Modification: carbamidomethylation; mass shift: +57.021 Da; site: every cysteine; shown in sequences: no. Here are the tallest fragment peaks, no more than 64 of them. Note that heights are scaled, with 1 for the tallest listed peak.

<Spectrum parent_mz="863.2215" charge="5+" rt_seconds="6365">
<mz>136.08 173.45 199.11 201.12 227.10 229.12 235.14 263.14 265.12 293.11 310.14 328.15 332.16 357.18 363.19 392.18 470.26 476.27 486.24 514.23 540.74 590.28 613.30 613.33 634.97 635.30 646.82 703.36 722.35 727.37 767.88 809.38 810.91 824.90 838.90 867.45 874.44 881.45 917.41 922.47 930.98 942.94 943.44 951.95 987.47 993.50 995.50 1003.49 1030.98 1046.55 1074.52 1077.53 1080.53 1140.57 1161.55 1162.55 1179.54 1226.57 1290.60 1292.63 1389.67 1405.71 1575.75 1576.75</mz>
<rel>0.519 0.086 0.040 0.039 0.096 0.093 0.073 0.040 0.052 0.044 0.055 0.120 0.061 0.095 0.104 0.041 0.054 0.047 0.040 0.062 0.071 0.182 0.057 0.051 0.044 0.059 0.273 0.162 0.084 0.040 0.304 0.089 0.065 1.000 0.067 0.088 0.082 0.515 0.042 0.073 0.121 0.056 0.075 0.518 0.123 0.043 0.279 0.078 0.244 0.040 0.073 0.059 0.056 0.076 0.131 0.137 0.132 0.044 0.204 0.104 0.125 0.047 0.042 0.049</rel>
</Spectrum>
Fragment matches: 363.19 is y3, 476.27 is y4, 613.33 is y5, 727.37 is y6, 874.44 is y7, 1003.49 is y8, 1074.52 is y9, 1161.55 is y10, 1290.60 is y11, 1389.67 is y12, 1575.75 is y13, 838.90 is y14++, 951.95 is y16++, 634.97 is y16+++, 987.47 is y17++, 1030.98 is y18++, 1226.57 is y21++, 917.41 is b8, 540.74 is b9++, 1179.54 is b10, 590.28 is b10++, 1292.63 is b11, 646.82 is b11++, 1405.71 is b12, 703.36 is b12++, 767.88 is b13++, 824.90 is b14++, 881.45 is b15++, 930.98 is b16++, 995.50 is b17++, 942.94 is y16-H2O++, 943.44 is y16-NH3++, 922.47 is b16-NH3++, 199.11 is int. PE-CO, 201.12 is int. LS, 227.10 is int. PE, 229.12 is int. VE, 235.14 is int. YV-CO, 263.14 is int. YV, 265.12 is int. EY-CO, 293.11 is int. EY, 310.14 is int. PET-H2O, 328.15 is int. PET, 357.18 is int. LEN, 392.18 is int. VEY, 470.26 is int. LLEN, 514.23 is int. PETW, 613.30 is int. PETWV, 136.08 is imm. Y, 635.30 is y16+++ M+1, 1162.55 is y10 M+1, 1576.75 is y13 M+1
Peptide call: IAEEEHAHYVLLENIVEYVSAPETWVESAEFNHLSEK
Certainty: near certain
Next best: none found
Mods: none
Formula: C195H287N47O64
Calculated mass: 4311.0648 Da
Share of listed intensity explained: 90%
Backbone bonds with an ion: 25 of 36
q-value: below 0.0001
Neutral mass: 4311.071 Da
Residues whose order the peaks leave open: I1-H8, Y18-V19, P22-E23, S35-K37

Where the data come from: Species listed for the study: Sulfurospirillum multivorans and Sulfurospirillum cavolei NBRC 109482. The digesting enzyme was trypsin. Instrument used: Orbitrap Fusion. Fragmentation used: HCD.